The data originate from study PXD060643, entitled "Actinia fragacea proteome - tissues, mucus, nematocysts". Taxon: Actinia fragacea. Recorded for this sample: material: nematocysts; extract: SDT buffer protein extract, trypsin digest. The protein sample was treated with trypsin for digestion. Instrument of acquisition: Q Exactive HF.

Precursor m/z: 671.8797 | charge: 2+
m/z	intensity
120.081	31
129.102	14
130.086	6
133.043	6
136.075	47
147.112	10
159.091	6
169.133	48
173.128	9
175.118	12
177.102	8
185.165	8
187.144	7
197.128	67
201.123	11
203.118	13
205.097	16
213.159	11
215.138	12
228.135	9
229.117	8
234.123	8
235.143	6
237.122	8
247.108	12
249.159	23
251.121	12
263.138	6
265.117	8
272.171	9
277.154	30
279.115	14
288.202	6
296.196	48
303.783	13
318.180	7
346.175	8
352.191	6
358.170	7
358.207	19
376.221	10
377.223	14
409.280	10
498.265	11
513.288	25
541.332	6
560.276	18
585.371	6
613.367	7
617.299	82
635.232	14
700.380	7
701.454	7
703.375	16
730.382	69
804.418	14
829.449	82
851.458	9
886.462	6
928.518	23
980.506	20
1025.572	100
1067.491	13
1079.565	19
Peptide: FGIPVVLGSSNPR
Posterior probability: 99%
Not ruled out: -
Modified residues: none; Molecular formula: C61H99N17O17; Monoisotopic mass: 1341.7405 Da; Matched intensity: 57%; Source protein: Metalloreductase STEAP2-like (LOC116296415, A0A6P8I5N0); Measured neutral mass: 1341.745 Da; Stretches of unproven order: F1-G2, S9-N11
Fragment matches: 120.081 = F immonium, 169.133 = internal-PV-CO, 175.118 = y1, 177.102 = a2, 185.165 = internal-VL-CO, 197.128 = internal-PV, 205.097 = b2, 213.159 = internal-VL, 272.171 = y2, 296.196 = internal-PVV, 318.180 = b3, 409.280 = internal-IPVV, 513.288 = y10^2, 560.276 = y5, 585.371 = a6, 613.367 = b6, 617.299 = y6, 730.382 = y7, 829.449 = y8, 928.518 = y9, 1025.572 = y10